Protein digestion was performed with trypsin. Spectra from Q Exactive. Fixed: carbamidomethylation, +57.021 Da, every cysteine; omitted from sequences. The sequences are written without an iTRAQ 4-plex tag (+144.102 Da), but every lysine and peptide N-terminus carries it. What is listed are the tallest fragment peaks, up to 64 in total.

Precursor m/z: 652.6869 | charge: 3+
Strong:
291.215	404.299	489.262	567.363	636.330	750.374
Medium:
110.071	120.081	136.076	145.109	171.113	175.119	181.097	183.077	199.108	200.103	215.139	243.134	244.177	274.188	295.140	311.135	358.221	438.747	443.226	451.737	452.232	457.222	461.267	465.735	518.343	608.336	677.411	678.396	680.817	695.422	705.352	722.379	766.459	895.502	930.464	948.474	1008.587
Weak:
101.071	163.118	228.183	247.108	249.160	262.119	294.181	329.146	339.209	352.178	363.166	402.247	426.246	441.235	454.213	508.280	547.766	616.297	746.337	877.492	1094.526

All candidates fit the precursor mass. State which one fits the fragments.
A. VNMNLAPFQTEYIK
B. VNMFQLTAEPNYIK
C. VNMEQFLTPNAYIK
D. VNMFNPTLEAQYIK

Chosen: D (VNMFNPTLEAQYIK).

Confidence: firm
Peaks accounted for: 291.22: y1 | 404.30: y2 | 567.36: y3 | 695.42: y4 | 766.46: y5 | 895.50: y6 | 1008.59: y7 | 244.18: b1 | 358.22: b2 | 489.26: b3 | 636.33: b4 | 750.37: b5 | 948.47: b7 | 274.19: y1-NH3 | 677.41: y4-H2O | 678.40: y4-NH3 | 877.49: y6-H2O | 930.46: b7-H2O | 461.27: a3 | 608.34: a4 | 722.38: a5 | 171.11: internal-PT-CO | 181.10: internal-PT-H2O | 199.11: internal-PT | 200.10: internal-AQ | 215.14: internal-TL | 243.13: internal-LE | 262.12: internal-FN | 311.14: internal-EAQ-H2O | 329.15: internal-EAQ | 363.17: internal-AQY | 441.24: internal-PTLE | 101.07: immonium Q | 120.08: immonium F | 136.08: immonium Y | 145.11: whole tag